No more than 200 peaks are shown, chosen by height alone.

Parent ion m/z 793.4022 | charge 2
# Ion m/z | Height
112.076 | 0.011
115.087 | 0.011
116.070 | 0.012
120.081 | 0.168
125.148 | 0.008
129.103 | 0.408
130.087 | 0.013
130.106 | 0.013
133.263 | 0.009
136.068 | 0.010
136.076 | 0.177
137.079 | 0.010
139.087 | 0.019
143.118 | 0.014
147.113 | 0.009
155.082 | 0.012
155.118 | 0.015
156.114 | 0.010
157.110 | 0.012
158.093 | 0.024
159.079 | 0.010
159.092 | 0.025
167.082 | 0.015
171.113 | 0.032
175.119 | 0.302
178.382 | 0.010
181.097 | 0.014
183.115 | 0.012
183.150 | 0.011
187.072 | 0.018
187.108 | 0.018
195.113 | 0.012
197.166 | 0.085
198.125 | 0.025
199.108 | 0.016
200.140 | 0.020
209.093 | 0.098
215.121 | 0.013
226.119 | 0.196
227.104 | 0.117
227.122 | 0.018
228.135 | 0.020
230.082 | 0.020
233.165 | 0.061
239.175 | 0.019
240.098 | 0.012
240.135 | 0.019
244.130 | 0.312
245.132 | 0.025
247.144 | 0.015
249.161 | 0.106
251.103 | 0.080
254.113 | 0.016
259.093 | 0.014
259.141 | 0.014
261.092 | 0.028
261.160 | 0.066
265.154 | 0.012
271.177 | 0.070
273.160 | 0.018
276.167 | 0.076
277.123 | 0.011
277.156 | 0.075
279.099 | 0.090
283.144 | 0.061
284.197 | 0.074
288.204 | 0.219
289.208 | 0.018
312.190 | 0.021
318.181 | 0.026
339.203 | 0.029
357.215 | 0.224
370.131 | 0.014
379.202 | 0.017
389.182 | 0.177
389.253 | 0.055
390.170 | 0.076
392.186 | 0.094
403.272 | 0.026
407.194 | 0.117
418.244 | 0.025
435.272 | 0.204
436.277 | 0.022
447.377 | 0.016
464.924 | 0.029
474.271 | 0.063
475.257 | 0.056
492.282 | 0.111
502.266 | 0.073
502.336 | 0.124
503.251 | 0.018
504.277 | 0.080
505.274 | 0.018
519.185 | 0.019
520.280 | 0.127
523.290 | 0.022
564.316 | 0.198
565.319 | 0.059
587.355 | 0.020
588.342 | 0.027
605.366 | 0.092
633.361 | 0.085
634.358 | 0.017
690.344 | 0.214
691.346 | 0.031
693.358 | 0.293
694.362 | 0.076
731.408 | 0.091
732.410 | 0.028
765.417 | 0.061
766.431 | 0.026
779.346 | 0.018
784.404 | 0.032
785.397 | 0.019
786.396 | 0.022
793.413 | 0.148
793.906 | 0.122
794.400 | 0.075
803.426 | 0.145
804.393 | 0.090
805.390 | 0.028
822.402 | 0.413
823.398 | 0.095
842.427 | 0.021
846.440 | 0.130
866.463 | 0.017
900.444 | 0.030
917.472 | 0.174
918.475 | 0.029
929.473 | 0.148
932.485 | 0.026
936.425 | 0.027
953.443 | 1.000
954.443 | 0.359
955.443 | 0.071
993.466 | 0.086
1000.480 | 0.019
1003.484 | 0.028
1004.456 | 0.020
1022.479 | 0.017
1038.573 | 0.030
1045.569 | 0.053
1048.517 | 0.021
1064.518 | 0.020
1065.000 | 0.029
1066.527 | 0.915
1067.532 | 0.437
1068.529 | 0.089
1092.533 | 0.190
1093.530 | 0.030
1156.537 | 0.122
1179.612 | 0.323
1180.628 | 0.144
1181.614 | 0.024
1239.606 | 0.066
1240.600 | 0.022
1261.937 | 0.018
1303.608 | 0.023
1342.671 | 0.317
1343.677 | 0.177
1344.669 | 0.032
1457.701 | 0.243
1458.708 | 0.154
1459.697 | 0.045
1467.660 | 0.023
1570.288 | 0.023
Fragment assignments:
953.443: y7
1066.527: y8
1067.532: y8 M+1
822.402: y6
954.443: y7 M+1
1179.612: y9
1342.671: y10
244.130: b2
175.119: y1
693.358: y5
1457.701: y11
288.204: y2
435.272: y3
564.316: y4
226.119: b2-H2O
389.182: b3-H2O
1343.677: y10 M+1
136.076: Y immonium
120.081: F immonium
1458.708: y11 M+1
520.280: b4
407.194: b3
227.104: b2-NH3
492.282: a4
249.161: YL-CO internal
823.398: y6 M+1
392.186: DYL internal
605.366: a5
279.099: DY internal
804.393: y6-H2O
1068.529: y8 M+2
633.361: b5
251.103: DY-CO internal
694.362: y5 M+1
390.170: b3-NH3
277.156: YL internal
502.266: b4-H2O
955.443: y7 M+2
271.177: y2-NH3
261.160: FI internal
233.165: FI-CO internal
565.319: y4 M+1
1344.669: y10 M+2
784.404: precursor-H2O++
805.390: y6-H2O M+1
261.092: ME internal
245.132: LM internal
418.244: y3-NH3
158.093: y1-NH3
436.277: y3 M+1
1048.517: y8-H2O
503.251: b4-NH3
227.122: b2-H2O M+1
289.208: y2 M+1
379.202: a3
634.358: b5 M+1
259.093: EE internal
157.110: y1-H2O
137.079: Y immonium M+1
Peptide: KDYLLMEEEFIR
Assignment confidence: confident, 99%
Modifications: none; Formula: C72H112N16O22S; Calculated monoisotopic mass: 1584.7858 Da; Backbone bonds with an ion: 11 of 11; Source protein: 26S proteasome regulatory subunit 4 (PSMC1, P62191); Precursor neutral mass: 1584.790 Da; Residues the ladder does not order: none
Likely co-fragmented peptide: IGLFYM[Oxidation]DNDLITR [z=2] - b2 171.113, y2 276.167, b3 284.197, y3 389.253, y4 502.336, y6 731.408, y8 993.466, y9 1156.537, y10 1303.608

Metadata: The sample was taken from Homo sapiens. The technique used to fragment the peptides was HCD.